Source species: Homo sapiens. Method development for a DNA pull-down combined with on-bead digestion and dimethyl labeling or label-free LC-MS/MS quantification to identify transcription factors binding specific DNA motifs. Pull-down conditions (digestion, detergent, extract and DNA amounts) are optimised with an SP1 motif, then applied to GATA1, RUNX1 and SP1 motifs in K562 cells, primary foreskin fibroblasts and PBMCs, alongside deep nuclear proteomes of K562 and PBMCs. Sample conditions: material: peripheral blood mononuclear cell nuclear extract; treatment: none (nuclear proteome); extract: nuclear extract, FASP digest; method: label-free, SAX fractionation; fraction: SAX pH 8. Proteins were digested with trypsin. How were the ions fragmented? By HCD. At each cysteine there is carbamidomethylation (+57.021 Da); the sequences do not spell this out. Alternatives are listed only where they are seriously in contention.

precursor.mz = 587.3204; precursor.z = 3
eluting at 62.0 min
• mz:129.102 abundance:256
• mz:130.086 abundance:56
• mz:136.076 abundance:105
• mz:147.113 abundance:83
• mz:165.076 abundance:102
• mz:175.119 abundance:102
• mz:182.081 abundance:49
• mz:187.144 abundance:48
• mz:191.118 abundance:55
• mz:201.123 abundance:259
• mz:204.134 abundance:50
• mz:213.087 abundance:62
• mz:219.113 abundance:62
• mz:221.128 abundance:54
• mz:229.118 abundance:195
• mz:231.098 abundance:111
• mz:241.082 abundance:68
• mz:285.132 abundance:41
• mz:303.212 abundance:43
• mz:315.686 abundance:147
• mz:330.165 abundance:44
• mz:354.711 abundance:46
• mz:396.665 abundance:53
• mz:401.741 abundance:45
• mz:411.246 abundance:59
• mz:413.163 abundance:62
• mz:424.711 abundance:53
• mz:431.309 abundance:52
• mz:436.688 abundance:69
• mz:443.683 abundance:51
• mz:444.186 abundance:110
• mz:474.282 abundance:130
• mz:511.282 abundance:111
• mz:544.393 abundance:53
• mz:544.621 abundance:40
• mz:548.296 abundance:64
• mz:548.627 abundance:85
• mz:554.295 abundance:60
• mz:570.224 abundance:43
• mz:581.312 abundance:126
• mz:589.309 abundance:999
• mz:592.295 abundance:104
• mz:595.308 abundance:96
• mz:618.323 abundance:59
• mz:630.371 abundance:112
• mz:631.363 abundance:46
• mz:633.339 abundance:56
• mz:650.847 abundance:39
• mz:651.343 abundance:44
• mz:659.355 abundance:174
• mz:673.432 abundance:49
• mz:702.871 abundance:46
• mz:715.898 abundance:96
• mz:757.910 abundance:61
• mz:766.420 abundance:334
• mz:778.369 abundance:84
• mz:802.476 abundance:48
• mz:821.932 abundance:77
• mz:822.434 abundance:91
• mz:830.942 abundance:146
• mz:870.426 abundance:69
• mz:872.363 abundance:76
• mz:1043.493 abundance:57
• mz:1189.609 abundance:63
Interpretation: VETLKEEEEELKRK (almost certain, 99%)
Mods: none; Monoisotopic mass: 1758.9363 Da; Precursor error: +1.7 ppm; Cleavages seen: 11 of 13; Measured neutral mass: 1758.939 Da; Residues the ladder does not order: none
Peaks accounted for: [(129.102, "y1-H2O"), (130.086, "y1-NH3"), (147.113, "y1"), (201.123, "a2"), (229.118, "b2"), (303.212, "y2"), (330.165, "b3"), (401.741, "y6²⁺"), (431.309, "y3"), (511.282, "y12³⁺"), (544.393, "y4"), (554.295, "y13³⁺"), (581.312, "precursor-H2O³⁺"), (595.308, "y9²⁺"), (650.847, "y10-NH3²⁺"), (651.343, "y10-NH3²⁺ M+1"), (659.355, "y10²⁺"), (673.432, "y5"), (715.898, "y11²⁺"), (757.910, "y12-NH3²⁺"), (766.420, "y12²⁺"), (802.476, "y6"), (821.932, "y13-H2O²⁺"), (822.434, "y13-NH3²⁺"), (830.942, "y13²⁺"), (1189.609, "y9")]